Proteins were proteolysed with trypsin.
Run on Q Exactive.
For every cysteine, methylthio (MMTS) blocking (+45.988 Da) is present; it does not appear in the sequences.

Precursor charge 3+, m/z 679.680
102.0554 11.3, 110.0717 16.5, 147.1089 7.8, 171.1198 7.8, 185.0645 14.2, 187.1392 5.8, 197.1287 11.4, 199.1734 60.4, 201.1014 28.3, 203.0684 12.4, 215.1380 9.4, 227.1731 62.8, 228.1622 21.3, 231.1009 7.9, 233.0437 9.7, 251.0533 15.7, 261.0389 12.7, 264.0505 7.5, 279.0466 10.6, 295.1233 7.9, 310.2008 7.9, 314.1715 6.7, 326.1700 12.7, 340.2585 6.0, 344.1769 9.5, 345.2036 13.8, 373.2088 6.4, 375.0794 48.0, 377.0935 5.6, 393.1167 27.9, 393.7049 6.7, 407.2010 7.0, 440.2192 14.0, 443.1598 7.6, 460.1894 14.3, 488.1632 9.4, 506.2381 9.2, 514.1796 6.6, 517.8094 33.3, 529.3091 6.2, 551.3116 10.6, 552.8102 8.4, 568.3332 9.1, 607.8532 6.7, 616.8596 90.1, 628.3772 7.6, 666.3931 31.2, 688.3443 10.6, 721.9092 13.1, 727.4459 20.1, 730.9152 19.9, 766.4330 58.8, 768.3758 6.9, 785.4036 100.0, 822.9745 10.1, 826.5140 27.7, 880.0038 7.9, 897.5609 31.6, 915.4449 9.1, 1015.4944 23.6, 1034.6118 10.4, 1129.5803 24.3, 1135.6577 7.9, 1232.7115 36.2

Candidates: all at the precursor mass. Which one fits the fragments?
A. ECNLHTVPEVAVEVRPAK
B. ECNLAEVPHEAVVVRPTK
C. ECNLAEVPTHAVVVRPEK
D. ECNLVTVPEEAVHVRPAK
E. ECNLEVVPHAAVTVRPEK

Selected: C, ECNLAEVPTHAVVVRPEK. Series b and y, matched ions: 4 for A, 10 for B, 17 for C, 4 for D and 7 for E.

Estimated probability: 99%
Fragment matches:
102.0554  a1
110.0717  imm. H
197.1287  internal VP
251.0533  a2
261.0389  b2-H2O
279.0466  b2
314.1715  internal LAE
326.1700  internal EVP
373.2088  y3
375.0794  b3-H2O
407.2010  internal PTHA
488.1632  b4-H2O
517.8094  y9 2+
529.3091  y4
568.3332  y10 2+
607.8532  y11-H2O 2+
616.8596  y11 2+
628.3772  y5
666.3931  y12 2+
721.9092  y13-H2O 2+
727.4459  y6
730.9152  y13 2+
766.4330  y14 2+
822.9745  y15 2+
826.5140  y7
880.0038  y16 2+
1034.6118  y9
1135.6577  y10
1232.7115  y11